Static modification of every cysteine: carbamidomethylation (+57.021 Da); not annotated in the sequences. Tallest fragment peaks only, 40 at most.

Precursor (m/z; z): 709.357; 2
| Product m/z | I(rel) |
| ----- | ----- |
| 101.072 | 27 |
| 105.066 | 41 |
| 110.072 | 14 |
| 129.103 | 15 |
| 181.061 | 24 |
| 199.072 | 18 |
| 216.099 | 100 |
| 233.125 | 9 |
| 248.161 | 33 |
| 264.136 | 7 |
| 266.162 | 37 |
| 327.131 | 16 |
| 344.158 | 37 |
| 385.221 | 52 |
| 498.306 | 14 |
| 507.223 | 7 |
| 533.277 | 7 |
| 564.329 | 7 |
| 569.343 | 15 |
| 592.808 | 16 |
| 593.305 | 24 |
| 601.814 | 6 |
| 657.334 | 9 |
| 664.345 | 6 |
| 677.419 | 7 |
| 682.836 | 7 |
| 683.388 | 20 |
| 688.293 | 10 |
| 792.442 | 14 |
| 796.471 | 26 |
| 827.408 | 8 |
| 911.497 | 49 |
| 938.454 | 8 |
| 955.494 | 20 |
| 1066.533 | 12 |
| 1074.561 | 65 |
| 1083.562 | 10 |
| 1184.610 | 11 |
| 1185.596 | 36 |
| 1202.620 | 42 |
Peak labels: 101.072 Imm-Q; 110.072 Imm-H; 199.072 b2-NH3; 216.099 b2; 248.161 y2; 266.162 internal-HK; 327.131 b3-NH3; 344.158 b3; 385.221 y3; 498.306 y4; 507.223 b4; 569.343 y5; 592.808 y10-H2O++; 593.305 y10-NH3++; 601.814 y10++; 657.334 y11-NH3++; 683.388 y6; 796.471 y7; 911.497 y8; 1074.561 y9; 1184.610 y10-H2O; 1185.596 y10-NH3; 1202.620 y10
Suggested sequence: SQQYDLNALHKT (99%)
Molecular formula: C61H96N18O21; Monoisotopic mass: 1416.6997 Da; Backbone bonds with an ion: 9 of 11; Protein match: Semenogelin-1 (SEMG1, P04279); Residues: 82-93; Organism: Homo sapiens; Termini: one end was not made by the enzyme

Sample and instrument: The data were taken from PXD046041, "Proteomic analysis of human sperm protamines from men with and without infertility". The sample was taken from Homo sapiens. Recorded for this sample: material: sperm; extract: acid-extracted protamines, gel bands of protamine 1 and 2. Proteolytic enzyme: trypsin. The spectra were recorded on Orbitrap Fusion Lumos.